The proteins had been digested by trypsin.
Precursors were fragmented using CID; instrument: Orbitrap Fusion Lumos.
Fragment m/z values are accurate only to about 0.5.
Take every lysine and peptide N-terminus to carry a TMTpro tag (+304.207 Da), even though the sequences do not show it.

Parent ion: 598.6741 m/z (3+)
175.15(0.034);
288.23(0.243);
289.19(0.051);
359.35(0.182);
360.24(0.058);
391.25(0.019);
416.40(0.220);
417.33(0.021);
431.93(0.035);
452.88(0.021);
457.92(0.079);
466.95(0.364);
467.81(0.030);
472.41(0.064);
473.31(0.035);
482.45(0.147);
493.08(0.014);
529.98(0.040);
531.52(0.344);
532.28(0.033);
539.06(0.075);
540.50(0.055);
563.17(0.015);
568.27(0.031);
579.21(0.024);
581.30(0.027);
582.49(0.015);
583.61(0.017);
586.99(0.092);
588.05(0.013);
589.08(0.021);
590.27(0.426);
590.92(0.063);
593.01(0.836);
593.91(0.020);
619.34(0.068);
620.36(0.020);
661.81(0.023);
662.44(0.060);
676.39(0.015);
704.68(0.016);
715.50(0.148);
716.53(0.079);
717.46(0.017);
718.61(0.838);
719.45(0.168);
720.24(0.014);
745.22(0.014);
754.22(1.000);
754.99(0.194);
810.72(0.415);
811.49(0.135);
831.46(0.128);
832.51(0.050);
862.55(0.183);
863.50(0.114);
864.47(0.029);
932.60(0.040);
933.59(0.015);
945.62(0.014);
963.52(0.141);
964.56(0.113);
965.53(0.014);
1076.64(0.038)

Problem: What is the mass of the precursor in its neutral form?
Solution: By the relation M = (m/z − 1.00728) × 3, M is 1793.000 Da.

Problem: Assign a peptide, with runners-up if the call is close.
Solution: AGGEVLTFDQLALR
Match confidence: near certain

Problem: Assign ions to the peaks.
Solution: {"175.15": "y1", "288.23": "y2", "359.35": "y3", "472.41": "y4", "715.50": "y6", "862.55": "y7", "431.93": "y7++", "963.52": "y8", "482.45": "y8++", "1076.64": "y9", "539.06": "y9++", "619.34": "b4", "831.46": "b6", "416.40": "b6++", "932.60": "b7", "466.95": "b7++", "540.50": "b8++", "661.81": "b10++", "718.61": "b11++", "754.22": "b12++", "810.72": "b13++", "529.98": "y9-H2O++", "457.92": "b7-H2O++", "531.52": "b8-H2O++", "593.01": "precursor-H2O+++", "360.24": "y3 iso1", "620.36": "b4 iso1", "716.53": "y6 iso1", "832.51": "b6 iso1", "863.50": "y7 iso1", "933.59": "b7 iso1"}

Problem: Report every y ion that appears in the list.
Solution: y1, y2, y3, y4, y6, y7, y8 and y9.

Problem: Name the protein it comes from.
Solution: Large ribosomal subunit protein eL18 (RpL18, Q9VS34), residues 116 to 129.

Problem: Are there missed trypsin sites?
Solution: Zero missed sites.